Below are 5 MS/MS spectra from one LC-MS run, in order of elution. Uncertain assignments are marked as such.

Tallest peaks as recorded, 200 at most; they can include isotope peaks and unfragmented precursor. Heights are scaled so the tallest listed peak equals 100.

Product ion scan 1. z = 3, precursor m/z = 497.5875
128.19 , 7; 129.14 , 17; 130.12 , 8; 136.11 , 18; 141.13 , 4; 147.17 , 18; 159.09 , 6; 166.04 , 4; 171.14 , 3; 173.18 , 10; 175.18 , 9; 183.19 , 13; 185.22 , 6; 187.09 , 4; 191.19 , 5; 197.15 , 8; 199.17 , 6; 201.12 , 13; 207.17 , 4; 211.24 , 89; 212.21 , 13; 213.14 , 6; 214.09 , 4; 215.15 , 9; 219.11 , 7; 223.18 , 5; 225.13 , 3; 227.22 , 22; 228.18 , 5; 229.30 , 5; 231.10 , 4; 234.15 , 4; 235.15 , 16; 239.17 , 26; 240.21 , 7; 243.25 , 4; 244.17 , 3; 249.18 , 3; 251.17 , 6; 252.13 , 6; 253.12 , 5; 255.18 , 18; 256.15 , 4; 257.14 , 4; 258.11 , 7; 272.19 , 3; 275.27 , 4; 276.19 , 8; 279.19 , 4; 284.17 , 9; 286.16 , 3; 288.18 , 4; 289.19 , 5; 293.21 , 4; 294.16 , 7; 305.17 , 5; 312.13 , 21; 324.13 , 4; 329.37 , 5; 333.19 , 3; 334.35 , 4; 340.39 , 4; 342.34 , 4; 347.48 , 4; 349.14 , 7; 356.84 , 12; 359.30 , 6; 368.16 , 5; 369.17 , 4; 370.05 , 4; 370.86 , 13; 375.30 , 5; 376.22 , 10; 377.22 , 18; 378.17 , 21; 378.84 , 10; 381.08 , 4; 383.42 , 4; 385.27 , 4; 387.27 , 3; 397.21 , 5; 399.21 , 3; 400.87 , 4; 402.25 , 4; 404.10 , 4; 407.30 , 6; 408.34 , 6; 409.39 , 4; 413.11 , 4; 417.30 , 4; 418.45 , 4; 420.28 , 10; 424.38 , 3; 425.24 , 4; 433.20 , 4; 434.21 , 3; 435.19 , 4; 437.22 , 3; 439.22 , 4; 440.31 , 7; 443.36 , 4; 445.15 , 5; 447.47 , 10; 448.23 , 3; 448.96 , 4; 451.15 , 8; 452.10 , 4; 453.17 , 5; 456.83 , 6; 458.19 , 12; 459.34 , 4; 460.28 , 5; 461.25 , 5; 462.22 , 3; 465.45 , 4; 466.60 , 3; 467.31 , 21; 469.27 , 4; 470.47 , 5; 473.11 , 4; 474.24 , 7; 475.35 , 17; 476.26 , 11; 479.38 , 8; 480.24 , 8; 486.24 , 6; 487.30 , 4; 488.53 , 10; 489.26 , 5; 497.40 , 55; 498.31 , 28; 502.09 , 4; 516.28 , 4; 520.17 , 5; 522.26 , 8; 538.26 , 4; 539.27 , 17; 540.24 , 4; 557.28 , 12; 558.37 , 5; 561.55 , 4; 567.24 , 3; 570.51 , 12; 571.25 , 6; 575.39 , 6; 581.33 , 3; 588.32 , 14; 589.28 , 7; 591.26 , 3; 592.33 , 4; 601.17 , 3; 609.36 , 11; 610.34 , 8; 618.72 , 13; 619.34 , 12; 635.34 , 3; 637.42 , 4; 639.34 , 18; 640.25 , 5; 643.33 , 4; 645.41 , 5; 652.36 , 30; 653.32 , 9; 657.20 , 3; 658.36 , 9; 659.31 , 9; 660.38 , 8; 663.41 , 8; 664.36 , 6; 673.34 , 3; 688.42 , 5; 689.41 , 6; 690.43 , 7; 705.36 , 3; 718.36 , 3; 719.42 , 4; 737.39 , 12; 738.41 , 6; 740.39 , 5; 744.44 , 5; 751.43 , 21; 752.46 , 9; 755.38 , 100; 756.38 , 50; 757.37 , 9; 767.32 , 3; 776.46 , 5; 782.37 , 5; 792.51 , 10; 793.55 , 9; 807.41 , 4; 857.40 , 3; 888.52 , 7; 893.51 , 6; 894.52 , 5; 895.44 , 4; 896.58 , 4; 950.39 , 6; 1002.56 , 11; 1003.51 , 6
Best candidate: (+26.02)-LDPHNHVLYSNR (0.65)
Peaks accounted for: immonium Y (136.11); y1 (175.18); a2 (227.22); b2 (255.18); y2 (289.19); b6(2+) (370.86); y3 (376.22); b7(2+) (420.28); b4 (489.26); y4 (539.27); y4 iso1 (540.24); y9(2+) (570.51); y10(2+) (618.72); y5 (652.36); y5 iso1 (653.32); b6 (740.39); y6 (751.43); y6 iso1 (752.46); y7 (888.52); y8 (1002.56); y8 iso1 (1003.51)

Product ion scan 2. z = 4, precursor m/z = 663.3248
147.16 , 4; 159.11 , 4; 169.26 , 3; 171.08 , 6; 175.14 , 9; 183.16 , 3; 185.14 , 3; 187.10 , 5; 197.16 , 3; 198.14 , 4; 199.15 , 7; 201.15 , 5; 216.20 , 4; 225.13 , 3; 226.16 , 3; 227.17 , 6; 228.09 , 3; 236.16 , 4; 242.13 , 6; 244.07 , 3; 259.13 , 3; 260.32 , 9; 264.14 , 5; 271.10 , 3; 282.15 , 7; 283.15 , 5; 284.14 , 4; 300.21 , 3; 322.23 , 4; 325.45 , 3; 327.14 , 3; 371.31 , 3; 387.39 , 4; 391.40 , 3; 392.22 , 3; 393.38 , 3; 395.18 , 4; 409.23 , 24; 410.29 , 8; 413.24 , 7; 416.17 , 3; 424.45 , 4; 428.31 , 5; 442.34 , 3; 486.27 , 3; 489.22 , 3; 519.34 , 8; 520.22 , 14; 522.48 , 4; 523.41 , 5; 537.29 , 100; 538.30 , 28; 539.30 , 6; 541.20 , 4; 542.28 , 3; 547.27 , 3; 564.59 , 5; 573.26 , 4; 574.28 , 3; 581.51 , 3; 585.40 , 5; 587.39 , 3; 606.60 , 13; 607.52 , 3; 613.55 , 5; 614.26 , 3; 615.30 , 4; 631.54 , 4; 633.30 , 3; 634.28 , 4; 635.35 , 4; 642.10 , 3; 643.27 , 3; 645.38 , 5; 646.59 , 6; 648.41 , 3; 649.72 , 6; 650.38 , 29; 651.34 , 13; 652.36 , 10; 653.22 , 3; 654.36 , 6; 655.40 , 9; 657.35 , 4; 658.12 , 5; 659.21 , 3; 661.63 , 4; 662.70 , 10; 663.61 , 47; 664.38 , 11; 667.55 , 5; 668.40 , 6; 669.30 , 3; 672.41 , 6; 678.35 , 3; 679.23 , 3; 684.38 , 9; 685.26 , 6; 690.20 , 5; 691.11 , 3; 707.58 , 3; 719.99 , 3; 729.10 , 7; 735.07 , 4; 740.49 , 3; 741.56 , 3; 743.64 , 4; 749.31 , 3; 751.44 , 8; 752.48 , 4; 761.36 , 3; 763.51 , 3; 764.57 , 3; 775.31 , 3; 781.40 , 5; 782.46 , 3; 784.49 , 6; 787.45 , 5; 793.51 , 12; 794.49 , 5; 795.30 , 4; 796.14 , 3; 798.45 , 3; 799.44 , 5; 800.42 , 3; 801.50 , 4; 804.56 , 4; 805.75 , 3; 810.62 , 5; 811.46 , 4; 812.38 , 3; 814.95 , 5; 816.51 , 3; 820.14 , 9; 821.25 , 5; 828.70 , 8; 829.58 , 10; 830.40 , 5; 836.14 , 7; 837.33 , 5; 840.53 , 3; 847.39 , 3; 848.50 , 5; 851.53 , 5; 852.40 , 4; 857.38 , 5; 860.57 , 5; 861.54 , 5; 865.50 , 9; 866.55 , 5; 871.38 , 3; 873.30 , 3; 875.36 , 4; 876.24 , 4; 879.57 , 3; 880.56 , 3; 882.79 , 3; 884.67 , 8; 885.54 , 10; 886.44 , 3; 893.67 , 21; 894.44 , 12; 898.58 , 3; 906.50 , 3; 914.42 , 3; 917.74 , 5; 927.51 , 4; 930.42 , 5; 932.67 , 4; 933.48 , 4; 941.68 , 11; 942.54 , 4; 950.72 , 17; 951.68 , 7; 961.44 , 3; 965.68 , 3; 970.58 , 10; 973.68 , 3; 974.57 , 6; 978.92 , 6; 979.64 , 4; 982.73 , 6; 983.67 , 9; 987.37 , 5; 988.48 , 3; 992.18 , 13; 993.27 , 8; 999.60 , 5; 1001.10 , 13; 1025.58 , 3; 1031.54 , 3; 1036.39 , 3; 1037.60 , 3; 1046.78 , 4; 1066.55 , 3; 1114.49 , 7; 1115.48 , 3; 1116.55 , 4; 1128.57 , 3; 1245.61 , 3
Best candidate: (+42.01)-EKLQEEMLQREEAENTLQSFR (0.90)
Protein: Vimentin (VIM, P08670)
Species: Homo sapiens
Order taken from the database: E1-K2, Q4-E6, L8-E12
Peaks accounted for: y1 (175.14); b2 (300.21); y2 (322.23); y3 (409.23); y3 iso1 (410.29); b3 (413.24); y4-17 (520.22); y4 (537.29); y4 iso1 (538.30); y5 (650.38); y5 iso1 (651.34); y6 (751.44); y6 iso1 (752.48); b12(2+) (793.51); b6 (799.44); b6 iso1 (800.42); b13(2+) (828.70); y7 (865.50); y7 iso1 (866.55); b14(2+) (893.67); b7 (930.42); b15-18(2+) (941.68); b15(2+) (950.72); b16-18(2+) (992.18); b16(2+) (1001.10)

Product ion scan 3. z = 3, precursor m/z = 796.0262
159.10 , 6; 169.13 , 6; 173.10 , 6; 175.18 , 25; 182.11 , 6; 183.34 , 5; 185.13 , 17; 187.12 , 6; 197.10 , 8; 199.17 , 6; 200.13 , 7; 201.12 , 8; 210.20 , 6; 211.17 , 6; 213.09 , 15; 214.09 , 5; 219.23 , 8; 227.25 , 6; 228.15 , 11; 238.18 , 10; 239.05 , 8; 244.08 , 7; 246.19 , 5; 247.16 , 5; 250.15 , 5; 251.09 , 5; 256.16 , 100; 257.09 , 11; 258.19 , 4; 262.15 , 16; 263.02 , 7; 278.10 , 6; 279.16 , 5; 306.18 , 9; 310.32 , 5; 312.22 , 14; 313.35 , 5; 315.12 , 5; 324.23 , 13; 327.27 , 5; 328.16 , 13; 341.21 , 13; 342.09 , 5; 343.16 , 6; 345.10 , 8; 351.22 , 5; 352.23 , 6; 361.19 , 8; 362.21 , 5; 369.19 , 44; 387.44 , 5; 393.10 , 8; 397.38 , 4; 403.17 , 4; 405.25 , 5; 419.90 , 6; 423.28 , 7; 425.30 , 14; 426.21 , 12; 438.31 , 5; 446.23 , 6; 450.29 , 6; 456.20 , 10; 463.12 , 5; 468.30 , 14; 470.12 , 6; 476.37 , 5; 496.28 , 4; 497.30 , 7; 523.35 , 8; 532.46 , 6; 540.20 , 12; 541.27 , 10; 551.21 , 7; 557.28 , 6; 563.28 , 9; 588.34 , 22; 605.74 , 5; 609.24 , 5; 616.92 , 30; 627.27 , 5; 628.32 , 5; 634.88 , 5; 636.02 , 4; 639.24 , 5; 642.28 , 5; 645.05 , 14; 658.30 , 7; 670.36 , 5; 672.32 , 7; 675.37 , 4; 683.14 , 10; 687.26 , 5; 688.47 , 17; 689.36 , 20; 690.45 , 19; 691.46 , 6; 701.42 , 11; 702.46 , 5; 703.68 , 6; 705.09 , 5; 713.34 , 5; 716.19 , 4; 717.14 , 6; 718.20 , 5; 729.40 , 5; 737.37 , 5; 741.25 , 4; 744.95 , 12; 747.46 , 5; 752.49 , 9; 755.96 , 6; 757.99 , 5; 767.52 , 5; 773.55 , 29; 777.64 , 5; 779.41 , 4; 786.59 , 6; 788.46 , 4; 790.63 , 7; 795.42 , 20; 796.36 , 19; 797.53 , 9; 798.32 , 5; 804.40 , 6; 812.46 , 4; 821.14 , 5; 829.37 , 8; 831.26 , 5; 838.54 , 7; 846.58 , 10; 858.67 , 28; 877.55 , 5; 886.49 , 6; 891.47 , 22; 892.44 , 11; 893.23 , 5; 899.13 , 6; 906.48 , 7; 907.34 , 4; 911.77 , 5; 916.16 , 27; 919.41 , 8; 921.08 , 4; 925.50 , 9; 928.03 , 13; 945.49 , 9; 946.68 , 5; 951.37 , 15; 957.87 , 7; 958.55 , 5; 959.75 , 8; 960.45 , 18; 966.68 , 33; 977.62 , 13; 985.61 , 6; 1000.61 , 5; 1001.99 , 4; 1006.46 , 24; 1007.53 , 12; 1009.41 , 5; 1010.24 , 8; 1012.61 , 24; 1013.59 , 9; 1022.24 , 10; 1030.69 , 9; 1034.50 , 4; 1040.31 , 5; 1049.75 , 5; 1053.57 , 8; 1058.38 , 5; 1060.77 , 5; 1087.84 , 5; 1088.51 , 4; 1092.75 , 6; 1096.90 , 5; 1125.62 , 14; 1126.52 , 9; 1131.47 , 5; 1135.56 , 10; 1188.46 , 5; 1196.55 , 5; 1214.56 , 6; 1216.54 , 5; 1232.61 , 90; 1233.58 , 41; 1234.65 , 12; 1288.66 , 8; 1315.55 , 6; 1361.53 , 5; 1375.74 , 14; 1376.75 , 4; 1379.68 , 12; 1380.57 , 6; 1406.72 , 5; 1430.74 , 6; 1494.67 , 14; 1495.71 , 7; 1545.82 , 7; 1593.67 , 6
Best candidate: (+42.01)-VNIVFNYDM(+15.99)PEDSDTYLHR (0.85)
Order taken from the database: V1-N2, F5-N6
Peaks accounted for: y1 (175.18); a2 (228.15); b2-18 (238.18); b2 (256.16); y2 (312.22); a3 (341.21); b3-18 (351.22); b3-17 (352.23); b3 (369.19); y3 (425.30); b4-18 (450.29); b4 (468.30); y4 (588.34); y10(2+) (616.92); y5 (689.36); a6 (701.42); b6 (729.40); y6 (804.40); y13(2+) (829.37); y7 (891.47); y8 (1006.46); y16(2+) (1009.41); y9 (1135.56); y10 (1232.61); y10 iso1 (1233.58); y11 (1379.68); y12 (1494.67)

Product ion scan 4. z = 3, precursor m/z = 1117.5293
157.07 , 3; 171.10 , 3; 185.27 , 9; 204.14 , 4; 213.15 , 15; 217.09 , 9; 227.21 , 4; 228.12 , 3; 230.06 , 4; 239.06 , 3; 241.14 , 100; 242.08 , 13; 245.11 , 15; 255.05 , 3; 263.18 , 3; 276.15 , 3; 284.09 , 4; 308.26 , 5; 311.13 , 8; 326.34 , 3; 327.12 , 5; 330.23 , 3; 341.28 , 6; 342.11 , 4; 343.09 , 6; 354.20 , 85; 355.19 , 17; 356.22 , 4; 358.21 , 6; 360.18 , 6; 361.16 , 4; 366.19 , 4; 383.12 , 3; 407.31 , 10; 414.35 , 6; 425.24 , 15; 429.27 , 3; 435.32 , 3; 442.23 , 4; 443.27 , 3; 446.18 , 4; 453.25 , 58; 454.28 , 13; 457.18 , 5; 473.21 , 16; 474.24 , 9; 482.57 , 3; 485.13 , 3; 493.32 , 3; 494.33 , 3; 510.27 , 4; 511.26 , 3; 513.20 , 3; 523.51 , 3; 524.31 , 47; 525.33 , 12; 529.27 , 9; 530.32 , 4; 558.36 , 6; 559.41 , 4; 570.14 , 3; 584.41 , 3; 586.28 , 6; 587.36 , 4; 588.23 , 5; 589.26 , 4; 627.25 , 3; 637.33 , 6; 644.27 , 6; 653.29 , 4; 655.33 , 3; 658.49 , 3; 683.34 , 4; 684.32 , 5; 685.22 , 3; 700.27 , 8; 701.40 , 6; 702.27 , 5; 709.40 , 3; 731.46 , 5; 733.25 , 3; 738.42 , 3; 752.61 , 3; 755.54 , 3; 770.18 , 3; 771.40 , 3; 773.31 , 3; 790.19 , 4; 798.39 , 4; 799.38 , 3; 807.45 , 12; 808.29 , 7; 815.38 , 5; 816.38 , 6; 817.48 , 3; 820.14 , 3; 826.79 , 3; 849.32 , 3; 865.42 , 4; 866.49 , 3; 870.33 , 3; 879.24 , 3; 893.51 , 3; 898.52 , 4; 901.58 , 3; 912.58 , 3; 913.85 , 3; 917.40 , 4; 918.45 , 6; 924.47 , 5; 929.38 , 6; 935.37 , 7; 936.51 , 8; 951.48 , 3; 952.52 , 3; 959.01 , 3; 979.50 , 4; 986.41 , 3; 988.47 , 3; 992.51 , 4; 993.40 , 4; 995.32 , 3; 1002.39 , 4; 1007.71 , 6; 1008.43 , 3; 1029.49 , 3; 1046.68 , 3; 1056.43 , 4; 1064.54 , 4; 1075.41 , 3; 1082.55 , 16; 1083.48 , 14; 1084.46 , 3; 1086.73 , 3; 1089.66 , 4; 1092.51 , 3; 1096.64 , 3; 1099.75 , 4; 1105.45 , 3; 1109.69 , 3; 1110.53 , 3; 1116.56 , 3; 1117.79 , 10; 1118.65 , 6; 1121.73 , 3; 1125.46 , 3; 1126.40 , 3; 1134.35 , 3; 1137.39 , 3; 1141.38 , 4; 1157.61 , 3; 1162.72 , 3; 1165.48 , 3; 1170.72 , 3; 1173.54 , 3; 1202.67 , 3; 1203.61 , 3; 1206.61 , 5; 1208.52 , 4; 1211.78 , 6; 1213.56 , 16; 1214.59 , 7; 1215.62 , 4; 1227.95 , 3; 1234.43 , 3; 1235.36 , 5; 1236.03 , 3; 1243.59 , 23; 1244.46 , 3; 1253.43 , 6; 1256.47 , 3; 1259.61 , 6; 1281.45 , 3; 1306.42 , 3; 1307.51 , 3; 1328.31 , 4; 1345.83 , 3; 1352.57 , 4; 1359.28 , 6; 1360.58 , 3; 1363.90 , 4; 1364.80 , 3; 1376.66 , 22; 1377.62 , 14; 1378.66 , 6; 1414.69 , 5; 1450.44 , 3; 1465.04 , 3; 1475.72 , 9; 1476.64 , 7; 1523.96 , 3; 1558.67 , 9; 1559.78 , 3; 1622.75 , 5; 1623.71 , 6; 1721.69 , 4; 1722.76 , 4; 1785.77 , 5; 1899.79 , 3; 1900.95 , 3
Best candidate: (+26.02)-VDIVAINDPFIDLNYM(+15.99)VYMFQYDSTHGK (0.90)
Protein: Glyceraldehyde-3-phosphate dehydrogenase (GAPDH, P04406)
Species: Homo sapiens
Order taken from the database: V1-D2, N7-F10, I11-L13, G27-K28
Peaks accounted for: y2 (204.14); a2 (213.15); b2 (241.14); y3 (341.28); b3 (354.20); b3 iso1 (355.19); y4-17 or a4 (425.24); b4-18 (435.32); y4 (442.23); b4 (453.25); b4 iso1 (454.28); b5 (524.31); b5 iso1 (525.33); y5 (529.27); y5 iso1 (530.32); b6 (637.33); y6 (644.27); y7 (807.45); y7 iso1 (808.29); y8-18 (917.40); y8 (935.37); y9 (1082.55); b10 (1110.53); y10 (1213.56); y10 iso1 (1214.59); y11 (1376.66); y11 iso1 (1377.62); y12 (1475.72); y12 iso1 (1476.64); y13 (1622.75); y13 iso1 (1623.71); y14 (1785.77); y15 (1899.79); y15 iso1 (1900.95)

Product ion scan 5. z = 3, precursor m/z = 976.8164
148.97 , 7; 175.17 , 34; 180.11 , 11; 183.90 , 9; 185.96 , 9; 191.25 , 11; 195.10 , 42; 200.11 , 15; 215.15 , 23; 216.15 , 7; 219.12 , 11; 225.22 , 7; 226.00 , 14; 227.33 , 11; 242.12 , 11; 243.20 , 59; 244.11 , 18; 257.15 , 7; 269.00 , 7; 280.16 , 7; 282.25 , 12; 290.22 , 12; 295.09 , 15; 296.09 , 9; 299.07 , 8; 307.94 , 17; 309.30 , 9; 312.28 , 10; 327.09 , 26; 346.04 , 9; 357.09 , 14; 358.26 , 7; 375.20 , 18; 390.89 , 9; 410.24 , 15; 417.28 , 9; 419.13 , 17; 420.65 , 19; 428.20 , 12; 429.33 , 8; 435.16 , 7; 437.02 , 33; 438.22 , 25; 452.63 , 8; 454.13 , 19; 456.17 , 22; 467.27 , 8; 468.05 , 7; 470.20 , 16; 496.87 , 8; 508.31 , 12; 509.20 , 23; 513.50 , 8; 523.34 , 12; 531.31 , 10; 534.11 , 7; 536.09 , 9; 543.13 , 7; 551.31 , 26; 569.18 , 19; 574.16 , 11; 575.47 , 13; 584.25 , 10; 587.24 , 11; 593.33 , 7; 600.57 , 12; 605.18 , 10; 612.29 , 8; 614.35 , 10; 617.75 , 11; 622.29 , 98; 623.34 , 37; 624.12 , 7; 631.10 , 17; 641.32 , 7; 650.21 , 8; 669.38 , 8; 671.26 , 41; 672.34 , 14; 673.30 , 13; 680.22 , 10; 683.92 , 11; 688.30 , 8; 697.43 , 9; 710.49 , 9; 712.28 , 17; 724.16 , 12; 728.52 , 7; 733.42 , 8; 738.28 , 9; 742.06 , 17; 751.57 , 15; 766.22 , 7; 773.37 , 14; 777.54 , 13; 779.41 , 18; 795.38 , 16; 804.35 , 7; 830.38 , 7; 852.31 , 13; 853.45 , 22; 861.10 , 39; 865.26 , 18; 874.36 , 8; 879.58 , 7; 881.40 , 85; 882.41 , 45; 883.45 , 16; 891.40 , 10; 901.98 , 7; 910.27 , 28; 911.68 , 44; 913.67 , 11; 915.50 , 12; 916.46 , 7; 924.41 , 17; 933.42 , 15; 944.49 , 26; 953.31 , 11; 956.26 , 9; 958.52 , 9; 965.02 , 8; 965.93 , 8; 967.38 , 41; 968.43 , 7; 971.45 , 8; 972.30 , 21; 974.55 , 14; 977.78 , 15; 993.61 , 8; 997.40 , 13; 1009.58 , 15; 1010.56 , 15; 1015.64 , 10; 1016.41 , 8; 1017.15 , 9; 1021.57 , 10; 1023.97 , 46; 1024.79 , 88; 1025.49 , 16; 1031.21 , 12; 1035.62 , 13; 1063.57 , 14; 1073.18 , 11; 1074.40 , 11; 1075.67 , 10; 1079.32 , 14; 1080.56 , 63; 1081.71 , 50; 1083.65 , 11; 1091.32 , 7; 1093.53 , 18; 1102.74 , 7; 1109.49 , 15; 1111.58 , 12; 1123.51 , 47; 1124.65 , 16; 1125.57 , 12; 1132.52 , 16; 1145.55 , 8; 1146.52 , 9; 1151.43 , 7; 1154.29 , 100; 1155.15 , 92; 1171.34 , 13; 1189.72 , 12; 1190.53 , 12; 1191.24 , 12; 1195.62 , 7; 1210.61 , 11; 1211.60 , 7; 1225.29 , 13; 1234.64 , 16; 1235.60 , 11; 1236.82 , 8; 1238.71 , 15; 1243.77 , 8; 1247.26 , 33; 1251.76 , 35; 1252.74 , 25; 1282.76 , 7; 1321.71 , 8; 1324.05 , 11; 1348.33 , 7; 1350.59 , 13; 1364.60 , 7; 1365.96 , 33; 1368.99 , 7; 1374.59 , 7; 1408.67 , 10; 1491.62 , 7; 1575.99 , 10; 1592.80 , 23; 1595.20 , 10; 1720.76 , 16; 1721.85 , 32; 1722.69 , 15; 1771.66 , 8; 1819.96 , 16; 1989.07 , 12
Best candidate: GDLENAFLNLVQC(+125.05)IQNKPLYFADR and a sodium ion in place of a proton (+21.982 Da), position not fixed by the fragments (0.90)
Peaks accounted for: y1 (175.17); b2 (195.10); a3 (280.16); y2 (290.22); b4-18 (419.13); b4 (437.02); y4 (508.31); b5-17 (534.11); b5 (551.31); b6 (622.29); b6 iso1 (623.34); y5 (671.26); y5 iso1 (672.34); b14-18(2+) (830.38); y13(2+) (861.10); y7 (881.40); y15(2+) (967.38); y8 (1009.58); y16(2+) (1023.97); b17(2+) (1024.79); b18(2+) (1073.18); y17(2+) (1080.56); b10 (1109.49); y9 (1123.51); y9 iso1 (1124.65); y18(2+) (1154.29); y19(2+) (1189.72); y10-17 (1234.64); y10-17 iso1 (1235.60); y10 (1251.76); y10 iso1 (1252.74); y11 (1364.60); y12 (1592.80); y13 (1720.76); y14 (1819.96)

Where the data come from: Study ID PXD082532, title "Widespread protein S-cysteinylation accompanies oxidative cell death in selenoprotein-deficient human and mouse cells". The study's record names Homo sapiens and Mus musculus. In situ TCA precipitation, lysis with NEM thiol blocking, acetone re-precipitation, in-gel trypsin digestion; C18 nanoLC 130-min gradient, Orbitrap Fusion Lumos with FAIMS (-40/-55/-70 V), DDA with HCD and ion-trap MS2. Sample conditions: extract: in-gel tryptic digest. Protease: trypsin. MS/MS on Orbitrap Fusion Lumos, fragmentation by HCD. Fragments were measured at unit resolution, so match them within 0.5 m/z.